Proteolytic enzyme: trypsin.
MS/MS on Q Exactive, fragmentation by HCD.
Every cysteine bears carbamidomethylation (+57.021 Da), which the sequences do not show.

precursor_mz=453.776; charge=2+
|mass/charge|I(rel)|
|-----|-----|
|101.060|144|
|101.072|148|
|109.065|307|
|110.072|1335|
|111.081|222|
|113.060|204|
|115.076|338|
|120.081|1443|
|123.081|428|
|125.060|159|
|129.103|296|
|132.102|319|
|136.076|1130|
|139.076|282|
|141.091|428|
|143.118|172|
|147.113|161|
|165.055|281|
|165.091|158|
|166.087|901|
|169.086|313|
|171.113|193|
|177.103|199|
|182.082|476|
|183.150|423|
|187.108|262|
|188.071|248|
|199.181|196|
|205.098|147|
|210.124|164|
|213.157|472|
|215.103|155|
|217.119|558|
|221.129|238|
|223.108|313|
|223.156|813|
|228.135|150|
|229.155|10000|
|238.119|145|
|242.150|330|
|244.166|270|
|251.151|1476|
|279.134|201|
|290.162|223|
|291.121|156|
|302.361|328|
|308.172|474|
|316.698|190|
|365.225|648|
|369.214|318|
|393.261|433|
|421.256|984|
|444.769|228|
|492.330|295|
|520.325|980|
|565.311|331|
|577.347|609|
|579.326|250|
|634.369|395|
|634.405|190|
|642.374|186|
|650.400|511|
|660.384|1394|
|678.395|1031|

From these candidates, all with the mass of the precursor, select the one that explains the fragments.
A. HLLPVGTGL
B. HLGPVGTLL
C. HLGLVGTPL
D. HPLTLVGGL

Which one? C, HLGLVGTPL. For the b and y ions, the match counts are 2 for A, 3 for B, 8 for C and 1 for D.

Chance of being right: 99%
Ion assignments: 132.10: y1, 229.16: y2, 251.15: b2, 308.17: b3, 421.26: b4, 520.33: b5, 577.35: b6, 678.40: b7, 369.21: y4-H2O, 290.16: b3-H2O, 660.38: b7-H2O, 223.16: a2, 393.26: a4, 492.33: a5, 650.40: a7, 444.77: parent-H2O++, 143.12: int LG-CO, 171.11: int LG, 110.07: imm. H